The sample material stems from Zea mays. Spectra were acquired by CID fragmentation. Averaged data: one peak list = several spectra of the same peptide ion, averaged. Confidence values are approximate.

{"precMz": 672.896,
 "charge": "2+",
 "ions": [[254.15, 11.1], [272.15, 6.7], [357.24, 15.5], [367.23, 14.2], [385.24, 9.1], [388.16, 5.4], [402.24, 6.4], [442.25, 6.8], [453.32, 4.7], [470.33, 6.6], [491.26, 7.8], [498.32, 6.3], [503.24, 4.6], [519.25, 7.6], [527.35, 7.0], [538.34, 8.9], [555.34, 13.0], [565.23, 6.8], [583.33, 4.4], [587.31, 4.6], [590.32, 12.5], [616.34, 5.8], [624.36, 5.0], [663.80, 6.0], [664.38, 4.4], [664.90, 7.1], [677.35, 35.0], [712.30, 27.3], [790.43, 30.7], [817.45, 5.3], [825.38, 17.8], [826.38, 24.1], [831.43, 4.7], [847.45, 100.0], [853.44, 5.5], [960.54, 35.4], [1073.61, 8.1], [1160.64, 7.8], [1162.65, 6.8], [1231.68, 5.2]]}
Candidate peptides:
- IASLLGLSSTVQR 99%
PTMs: none | Theoretical neutral mass: 1343.7773 Da | Explained intensity: 65% | Bonds covered: 9 of 12 | Order not fixed by the main ion series: S9-T10, V11-R13
Annotation: y3 (402.24), y5 (590.32), y6 (677.35), y7 (790.43), y8 (847.45), y9 (960.54), y10 (1073.61), y11 (1160.64), y12 (1231.68), y12++ (616.34), b3 (272.15), b4 (385.24), b5 (498.32), b6 (555.34), b3-H2O (254.15), b4-H2O (367.23), a4 (357.24), a6 (527.35), parent-NH3++ (664.38)